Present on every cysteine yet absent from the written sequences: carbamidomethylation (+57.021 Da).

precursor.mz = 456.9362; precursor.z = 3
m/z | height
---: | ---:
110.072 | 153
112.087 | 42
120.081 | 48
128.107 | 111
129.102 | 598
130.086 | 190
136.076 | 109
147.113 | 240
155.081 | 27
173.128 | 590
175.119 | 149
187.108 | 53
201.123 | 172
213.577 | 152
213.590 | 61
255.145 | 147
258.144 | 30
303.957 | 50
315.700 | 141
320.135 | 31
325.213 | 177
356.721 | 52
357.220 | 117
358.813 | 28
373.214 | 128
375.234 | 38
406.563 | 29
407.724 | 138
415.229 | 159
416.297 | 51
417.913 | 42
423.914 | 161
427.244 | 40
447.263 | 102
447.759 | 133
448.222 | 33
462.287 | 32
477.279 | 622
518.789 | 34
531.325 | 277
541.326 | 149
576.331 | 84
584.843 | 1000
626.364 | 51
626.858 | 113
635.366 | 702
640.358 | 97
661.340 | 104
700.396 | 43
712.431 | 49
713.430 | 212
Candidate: VTSKPRPVELSR
Conf.: secure
Modified residues: none
Formula: C59H105N19O18
Calculated mass: 1367.7885 Da
Precursor error: -1.3 ppm
Bonds covered: 7 of 11
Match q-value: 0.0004
Observed mass: 1367.787 Da
Order not shown by the fragments: P5-R6, P7-E9, L10-S11
Peak labels: 584.843 y10++, 635.366 y11++, 477.279 y8++, 173.128 a2, 201.123 b2, 423.914 y11+++, 175.119 y1, 541.326 y9++, 357.220 y3-H2O, 626.858 y11-NH3++, 576.331 y10-NH3++, 626.364 y11-H2O++, 700.396 y6, 112.087 immonium R-NH3, 375.234 y3

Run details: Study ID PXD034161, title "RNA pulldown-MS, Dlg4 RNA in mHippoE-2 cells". Sample from Mus musculus. The sample: strain: mHippoE-2; material: hippocampal cell line lysate; extract: RNA pulldown, streptavidin-agarose, biotin elution. Protein cleavage by trypsin. Tandem mass spectra were obtained on Q Exactive HF.